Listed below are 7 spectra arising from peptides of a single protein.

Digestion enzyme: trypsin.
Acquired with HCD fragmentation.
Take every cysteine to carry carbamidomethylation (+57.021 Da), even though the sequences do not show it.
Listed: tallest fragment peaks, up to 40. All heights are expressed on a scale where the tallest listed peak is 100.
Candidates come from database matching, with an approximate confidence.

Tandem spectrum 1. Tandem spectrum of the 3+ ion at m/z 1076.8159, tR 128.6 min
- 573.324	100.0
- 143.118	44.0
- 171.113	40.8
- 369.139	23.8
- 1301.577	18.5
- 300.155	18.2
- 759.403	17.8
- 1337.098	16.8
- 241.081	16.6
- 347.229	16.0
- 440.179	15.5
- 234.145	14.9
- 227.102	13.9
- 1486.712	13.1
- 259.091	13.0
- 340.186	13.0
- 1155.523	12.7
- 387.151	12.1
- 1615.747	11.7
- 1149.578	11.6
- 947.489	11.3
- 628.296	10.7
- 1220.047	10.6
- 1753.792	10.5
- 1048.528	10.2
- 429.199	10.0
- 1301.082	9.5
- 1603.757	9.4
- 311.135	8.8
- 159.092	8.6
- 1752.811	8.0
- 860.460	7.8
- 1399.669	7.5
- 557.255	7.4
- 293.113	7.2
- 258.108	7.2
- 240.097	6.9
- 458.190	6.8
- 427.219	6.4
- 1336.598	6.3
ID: AVEEQAYEFFDFHESSYTTSTWPELSK (confidence 99%)
Interpreted peaks: a2 at 143.118 | immonium W at 159.092 | b2 at 171.113 | internal PE at 227.102 | y2 at 234.145 | internal EQ-H2O at 240.097 | internal EE-H2O at 241.081 | internal EQ at 258.108 | internal EE at 259.091 | internal YE at 293.113 | b3 at 300.155 | internal PEL at 340.186 | y3 at 347.229 | internal EEQ-H2O at 369.139 | internal EEQ at 387.151 | internal PELS at 427.219 | b4 at 429.199 | internal YEF at 440.179 | internal EEQA at 458.190 | b5 at 557.255 | y5 at 573.324 | b6 at 628.296 | y6 at 759.403 | y7 at 860.460 | y8 at 947.489 | y9 at 1048.528 | y10 at 1149.578 | y21^2 at 1301.082 | y21^2 isotope at 1301.577 | y22^2 at 1336.598 | y22^2 isotope at 1337.098 | y12 at 1399.669 | y13 at 1486.712 | y14 at 1615.747 | y15 at 1752.811

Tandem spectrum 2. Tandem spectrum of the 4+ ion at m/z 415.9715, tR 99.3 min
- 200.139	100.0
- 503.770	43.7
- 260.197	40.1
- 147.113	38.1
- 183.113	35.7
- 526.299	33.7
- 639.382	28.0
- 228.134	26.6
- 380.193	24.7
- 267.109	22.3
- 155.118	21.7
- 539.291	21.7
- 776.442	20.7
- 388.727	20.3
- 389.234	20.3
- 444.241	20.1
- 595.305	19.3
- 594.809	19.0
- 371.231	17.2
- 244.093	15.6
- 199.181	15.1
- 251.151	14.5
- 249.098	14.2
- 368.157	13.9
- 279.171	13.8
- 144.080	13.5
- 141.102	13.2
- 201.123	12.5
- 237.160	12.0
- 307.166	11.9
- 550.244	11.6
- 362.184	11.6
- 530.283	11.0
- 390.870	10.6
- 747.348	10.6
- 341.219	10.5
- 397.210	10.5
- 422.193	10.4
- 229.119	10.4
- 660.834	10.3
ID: NLLDQATEHLHELK (confidence 99%)
Interpreted peaks: y1 at 147.113 | a2 at 200.139 | internal LD-CO at 201.123 | b2 at 228.134 | internal LD at 229.119 | internal DQ at 244.093 | internal EH-H2O at 249.098 | internal HL at 251.151 | y2 at 260.197 | internal EH at 267.109 | b3 at 341.219 | internal EHL-H2O at 362.184 | internal TEH at 368.157 | y3-H2O at 371.231 | internal EHL at 380.193 | y6^2 at 388.727 | y7-H2O^2 at 444.241 | y8^2 at 503.770 | y4 at 526.299 | y9-H2O^2 at 530.283 | y9^2 at 539.291 | y10-NH3^2 at 594.809 | y5 at 639.382 | y11^2 at 660.834 | y6 at 776.442

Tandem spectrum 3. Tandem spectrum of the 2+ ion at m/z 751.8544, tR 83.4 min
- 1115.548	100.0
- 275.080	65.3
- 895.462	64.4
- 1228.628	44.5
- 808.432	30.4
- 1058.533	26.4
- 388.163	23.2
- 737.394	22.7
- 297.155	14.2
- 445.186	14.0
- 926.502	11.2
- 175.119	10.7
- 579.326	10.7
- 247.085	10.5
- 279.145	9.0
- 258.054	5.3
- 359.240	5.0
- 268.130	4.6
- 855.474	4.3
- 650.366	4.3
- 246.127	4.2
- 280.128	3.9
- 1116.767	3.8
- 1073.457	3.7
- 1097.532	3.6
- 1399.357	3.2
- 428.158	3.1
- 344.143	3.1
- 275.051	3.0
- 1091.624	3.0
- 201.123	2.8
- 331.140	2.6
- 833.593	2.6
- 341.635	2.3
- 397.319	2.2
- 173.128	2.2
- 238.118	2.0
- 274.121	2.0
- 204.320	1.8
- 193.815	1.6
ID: NCLGYSASAGYAIR (confidence 99%)
Interpreted peaks: y1 at 175.119 | internal CL-CO at 246.127 | a2 at 247.085 | b2-NH3 at 258.054 | internal CL at 274.121 | b2 at 275.080 | internal CLG at 331.140 | y3 at 359.240 | b3 at 388.163 | b4-NH3 at 428.158 | b4 at 445.186 | y5 at 579.326 | y6 at 650.366 | y7 at 737.394 | y8 at 808.432 | y9 at 895.462 | y10 at 1058.533 | y11-H2O at 1097.532 | y11 at 1115.548 | y12 at 1228.628

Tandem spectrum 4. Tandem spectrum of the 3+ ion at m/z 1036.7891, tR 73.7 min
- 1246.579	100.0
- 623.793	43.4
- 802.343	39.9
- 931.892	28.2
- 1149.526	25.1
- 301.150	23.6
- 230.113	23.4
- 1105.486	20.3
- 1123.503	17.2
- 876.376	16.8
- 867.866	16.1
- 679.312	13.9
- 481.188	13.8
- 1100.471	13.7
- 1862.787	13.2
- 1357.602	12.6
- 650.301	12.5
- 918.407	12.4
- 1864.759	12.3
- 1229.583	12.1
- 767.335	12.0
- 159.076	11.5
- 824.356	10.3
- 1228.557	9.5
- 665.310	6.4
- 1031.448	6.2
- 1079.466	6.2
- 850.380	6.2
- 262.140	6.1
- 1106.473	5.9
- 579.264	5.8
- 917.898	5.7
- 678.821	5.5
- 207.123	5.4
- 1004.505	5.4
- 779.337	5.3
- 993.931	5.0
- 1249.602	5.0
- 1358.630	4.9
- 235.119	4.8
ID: SAAAVDDHGPTTPHMDMQPPTTAEASTEDK (confidence 99%)
Interpreted peaks: b2 at 159.076 | internal PH-CO at 207.123 | b3 at 230.113 | internal PH at 235.119 | y2 at 262.140 | b4 at 301.150 | internal PHMD at 481.188 | y5 at 579.264 | y12^2 at 623.793 | y6 at 650.301 | internal PTTPHM at 665.310 | y13-H2O^2 at 678.821 | b14^2 at 679.312 | b8 at 767.335 | y7 at 779.337 | b16^2 at 802.343 | b9 at 824.356 | y8 at 850.380 | b17^2 at 867.866 | y16^2 at 876.376 | b18^2 at 931.892 | b21^2 at 1079.466 | b12-H2O at 1105.486 | b12 at 1123.503 | y11 at 1149.526 | y12-H2O at 1228.557 | y12 at 1246.579 | b14 at 1357.602 | b18 at 1862.787

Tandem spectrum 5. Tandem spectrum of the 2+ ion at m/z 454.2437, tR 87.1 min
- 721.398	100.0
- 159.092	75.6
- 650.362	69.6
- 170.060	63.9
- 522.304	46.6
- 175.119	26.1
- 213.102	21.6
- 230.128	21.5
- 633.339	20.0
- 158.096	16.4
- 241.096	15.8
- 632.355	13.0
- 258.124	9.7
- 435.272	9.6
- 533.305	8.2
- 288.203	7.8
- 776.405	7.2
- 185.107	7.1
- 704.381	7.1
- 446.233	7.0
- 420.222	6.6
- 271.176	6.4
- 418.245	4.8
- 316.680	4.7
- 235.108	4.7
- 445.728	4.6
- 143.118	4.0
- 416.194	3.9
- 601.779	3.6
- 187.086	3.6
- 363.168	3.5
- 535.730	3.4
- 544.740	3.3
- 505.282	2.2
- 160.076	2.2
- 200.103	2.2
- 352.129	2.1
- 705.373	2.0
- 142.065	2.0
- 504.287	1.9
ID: WAQSFLR (confidence 99%)
Interpreted peaks: immonium W at 159.092 | y1 at 175.119 | internal AQ at 200.103 | a2 at 230.128 | internal SF at 235.108 | b2 at 258.124 | y2-NH3 at 271.176 | y2 at 288.203 | y5-H2O^2 at 316.680 | internal QSF at 363.168 | y3-NH3 at 418.245 | y3 at 435.272 | precursor-NH3^2 at 445.728 | y4-NH3 at 505.282 | y4 at 522.304 | y5-H2O at 632.355 | y5-NH3 at 633.339 | y5 at 650.362 | y6 at 721.398

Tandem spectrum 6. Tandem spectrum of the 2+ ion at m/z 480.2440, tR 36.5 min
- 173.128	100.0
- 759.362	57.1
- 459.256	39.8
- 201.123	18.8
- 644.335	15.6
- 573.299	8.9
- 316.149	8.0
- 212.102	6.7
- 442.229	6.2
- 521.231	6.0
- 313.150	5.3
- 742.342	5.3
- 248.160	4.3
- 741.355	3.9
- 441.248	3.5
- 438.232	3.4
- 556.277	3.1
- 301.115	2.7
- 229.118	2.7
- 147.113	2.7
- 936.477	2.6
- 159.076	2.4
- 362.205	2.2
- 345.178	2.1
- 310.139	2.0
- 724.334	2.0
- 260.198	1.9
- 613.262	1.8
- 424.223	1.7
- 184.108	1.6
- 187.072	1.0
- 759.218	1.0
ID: SLDANPNTK (confidence 99%)
Interpreted peaks: y1 at 147.113 | internal DA-CO at 159.076 | a2 at 173.128 | internal NP-CO at 184.108 | internal DA at 187.072 | b2 at 201.123 | internal NP at 212.102 | internal LD at 229.118 | y2 at 248.160 | internal DAN at 301.115 | internal PNT at 313.150 | b3 at 316.149 | y3-NH3 at 345.178 | y3 at 362.205 | y4-H2O at 441.248 | y4-NH3 at 442.229 | y4 at 459.256 | y5-NH3 at 556.277 | y5 at 573.299 | y6 at 644.335 | y7-H2O at 741.355 | y7-NH3 at 742.342 | y7 at 759.362

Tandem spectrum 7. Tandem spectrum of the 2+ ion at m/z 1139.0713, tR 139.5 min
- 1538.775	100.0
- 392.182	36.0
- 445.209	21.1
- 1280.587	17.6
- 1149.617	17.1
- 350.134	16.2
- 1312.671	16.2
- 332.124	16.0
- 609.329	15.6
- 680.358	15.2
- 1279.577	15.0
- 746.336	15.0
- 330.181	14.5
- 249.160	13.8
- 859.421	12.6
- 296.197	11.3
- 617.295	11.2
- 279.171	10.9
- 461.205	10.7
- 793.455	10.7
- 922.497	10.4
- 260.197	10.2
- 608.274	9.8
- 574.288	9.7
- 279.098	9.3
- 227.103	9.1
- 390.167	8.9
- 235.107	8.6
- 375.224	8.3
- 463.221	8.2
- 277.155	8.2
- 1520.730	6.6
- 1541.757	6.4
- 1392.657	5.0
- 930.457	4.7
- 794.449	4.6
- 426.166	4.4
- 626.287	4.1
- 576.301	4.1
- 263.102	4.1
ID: LYDFSLPEYGGIEIASFDLK (confidence 99%)
Interpreted peaks: internal PE at 227.103 | internal FS at 235.107 | a2 at 249.160 | y2 at 260.197 | internal DF at 263.102 | b2 at 277.155 | internal YD at 279.098 | internal DFS-H2O at 332.124 | internal DFS at 350.134 | y3 at 375.224 | internal PEY at 390.167 | b3 at 392.182 | internal YDF at 426.166 | internal DFSL at 463.221 | b5-H2O at 608.274 | y5 at 609.329 | internal PEYGGI at 617.295 | b5 at 626.287 | y6 at 680.358 | y7 at 793.455 | y8 at 922.497 | y11 at 1149.617 | y12 at 1312.671 | y14 at 1538.775

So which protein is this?
Restriction endonuclease type I HsdR N-terminal domain-containing protein (Bd2673, Q6MJU5, Bdellovibrio bacteriovorus).

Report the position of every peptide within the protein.
NLLDQATEHLHELK (13-26), SLDANPNTK (27-35), WAQSFLR (42-48), NCLGYSASAGYAIR (49-62), LYDFSLPEYGGIEIASFDLK (130-149), AVEEQAYEFFDFHESSYTTSTWPELSK (160-186), SAAAVDDHGPTTPHMDMQPPTTAEASTEDK (273-302).

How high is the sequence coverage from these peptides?
The peptides include 121 of the 305 residues of the protein (40%).